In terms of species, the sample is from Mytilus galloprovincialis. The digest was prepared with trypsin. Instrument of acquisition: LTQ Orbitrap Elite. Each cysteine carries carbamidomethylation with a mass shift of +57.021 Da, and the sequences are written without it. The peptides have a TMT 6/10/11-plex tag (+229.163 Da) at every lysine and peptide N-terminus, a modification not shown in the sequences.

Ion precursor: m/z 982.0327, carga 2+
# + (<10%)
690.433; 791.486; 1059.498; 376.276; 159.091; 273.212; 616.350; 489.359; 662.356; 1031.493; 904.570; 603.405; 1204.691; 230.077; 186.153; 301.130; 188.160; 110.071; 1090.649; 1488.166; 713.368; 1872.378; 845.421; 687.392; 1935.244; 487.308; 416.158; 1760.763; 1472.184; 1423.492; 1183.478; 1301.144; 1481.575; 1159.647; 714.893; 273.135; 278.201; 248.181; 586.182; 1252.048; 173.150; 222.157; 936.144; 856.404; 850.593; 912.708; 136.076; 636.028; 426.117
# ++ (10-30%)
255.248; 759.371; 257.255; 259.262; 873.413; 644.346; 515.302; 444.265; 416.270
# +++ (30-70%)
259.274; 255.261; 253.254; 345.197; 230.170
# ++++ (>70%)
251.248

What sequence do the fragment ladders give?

Precursor m/z 982.0327 at 2+ works out to 1962.051 Da neutral mass.

y series, C-terminal residue first, counted from water plus a proton (19.018):
y1 376.276: +357.258 = K(+229.16)
y2 489.359: +113.083 = L/I
y3 603.405: +114.046 = N
y4 690.433: +87.028 = S
y5 791.486: +101.053 = T
y6 904.570: +113.084 = L/I
y7 1090.649: +186.079 = W
y8 1204.691: +114.042 = N
End of the y ladder to MH+: 758.37 = an open gap

The b ions, taken from the N-terminus, build up from a proton (1.007):
b1 345.197: +344.190 = D with the terminal +229.16
b2 444.265: +99.068 = V
b3 515.302: +71.037 = A
b4 644.346: +129.044 = E
b5 759.371: +115.025 = perhaps D
b6 873.413: +114.042 = N
b7 1059.498: +186.085 = W

Combined: DVAE[115.025 Da]NWLTSNLK. These steps give only the mass of each gap. Read L as L or I.

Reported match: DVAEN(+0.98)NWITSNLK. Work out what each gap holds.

115.025 Da is N(+0.98), whose residues add up to 115.027.
The whole peptide comes to 1962.046 Da, against 1962.051 measured.

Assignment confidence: firm
Explained peaks:
159.091,imm. W
230.170,intact tag
345.197,b1
376.276,y1
416.158,int(N(+0.98)NW)
416.270,a2
444.265,b2
487.308,a3
489.359,y2
515.302,b3
603.405,y3
616.350,a4
644.346,b4
690.433,y4
759.371,b5
791.486,y5
845.421,a6
873.413,b6
904.570,y6
1031.493,a7
1059.498,b7
1090.649,y7
1204.691,y8